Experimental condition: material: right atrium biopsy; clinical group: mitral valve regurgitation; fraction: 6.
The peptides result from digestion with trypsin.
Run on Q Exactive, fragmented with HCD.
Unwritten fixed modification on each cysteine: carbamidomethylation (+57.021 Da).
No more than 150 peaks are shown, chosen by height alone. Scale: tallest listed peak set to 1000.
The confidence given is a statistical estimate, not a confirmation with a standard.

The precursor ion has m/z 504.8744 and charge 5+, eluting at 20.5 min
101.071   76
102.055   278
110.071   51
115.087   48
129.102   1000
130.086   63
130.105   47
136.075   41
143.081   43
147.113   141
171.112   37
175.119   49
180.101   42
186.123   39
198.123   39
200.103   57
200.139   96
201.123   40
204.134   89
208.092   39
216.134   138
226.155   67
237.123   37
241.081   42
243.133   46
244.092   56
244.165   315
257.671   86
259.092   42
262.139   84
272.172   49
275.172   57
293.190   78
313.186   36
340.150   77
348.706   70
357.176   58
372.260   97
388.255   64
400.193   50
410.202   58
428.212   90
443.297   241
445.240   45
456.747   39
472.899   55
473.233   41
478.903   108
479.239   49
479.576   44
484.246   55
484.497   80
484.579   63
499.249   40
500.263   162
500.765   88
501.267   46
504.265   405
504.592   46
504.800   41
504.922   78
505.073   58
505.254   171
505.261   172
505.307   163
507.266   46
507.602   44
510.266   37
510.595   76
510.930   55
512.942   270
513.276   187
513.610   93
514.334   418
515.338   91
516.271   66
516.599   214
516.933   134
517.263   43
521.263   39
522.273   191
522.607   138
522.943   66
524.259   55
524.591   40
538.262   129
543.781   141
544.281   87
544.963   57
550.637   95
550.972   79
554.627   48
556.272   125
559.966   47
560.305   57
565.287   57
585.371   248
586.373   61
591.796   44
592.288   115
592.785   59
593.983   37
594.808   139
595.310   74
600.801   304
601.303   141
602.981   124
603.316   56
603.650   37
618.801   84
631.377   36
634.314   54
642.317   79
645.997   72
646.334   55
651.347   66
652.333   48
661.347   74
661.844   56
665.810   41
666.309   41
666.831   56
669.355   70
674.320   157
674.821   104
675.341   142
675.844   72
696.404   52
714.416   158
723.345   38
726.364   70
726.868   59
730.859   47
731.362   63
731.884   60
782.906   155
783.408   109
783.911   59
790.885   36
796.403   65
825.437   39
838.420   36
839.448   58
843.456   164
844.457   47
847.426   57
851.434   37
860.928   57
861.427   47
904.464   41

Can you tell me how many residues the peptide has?
The peptide has 24 residues.

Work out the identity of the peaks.
y1 +K 147.113 | y2 +P 244.165 | y3 +K 372.260 | y4 +A 443.297 | y5 +A 514.334 | y5²⁺ 257.671 | y6 +A 585.371 | y6²⁺ 293.190 | y7 +E 714.416 | y8 +E 843.456 | b2 +SK 216.134 | b14²⁺ 726.364 | b14³⁺ 484.579 | b15²⁺ +L 782.906 | b15³⁺ 522.273 | b16²⁺ +L 839.448 | b16³⁺ 559.966 | b17³⁺ +E 602.981 | b18³⁺ +E 645.997 | y1-H2O 129.102 | y1-NH3 130.086 | y2-H2O 226.155 | y7-H2O 696.404 | y7-H2O²⁺ 348.706 | y8-H2O 825.437 | b2-H2O 198.123 | internal GEG 244.092 | internal KPS 313.186 | internal GEGR 400.193 | internal PSSNL 499.249 | imm. E 102.055 | y1-H2O isotope 130.105 | y5 isotope 515.338 | b15³⁺ isotope 522.607 | b15³⁺ 2nd isotope 522.943 | b16³⁺ isotope 560.305 | y6 isotope 586.373 | b17³⁺ isotope 603.316 | b17³⁺ 2nd isotope 603.650 | b18³⁺ isotope 646.334 | b14²⁺ isotope 726.868 | b15²⁺ isotope 783.408 | b15²⁺ 2nd isotope 783.911 | y8 isotope 844.457

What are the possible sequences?
SKGEGRPPEKPSSNLLEEAAAKPK (almost certain, 99%)

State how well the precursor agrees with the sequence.
From the calculated m/z, 504.8741, an error of +0.5 ppm follows.

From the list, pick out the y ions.
y1, y2, y3, y4, y5, y6, y7 and y8.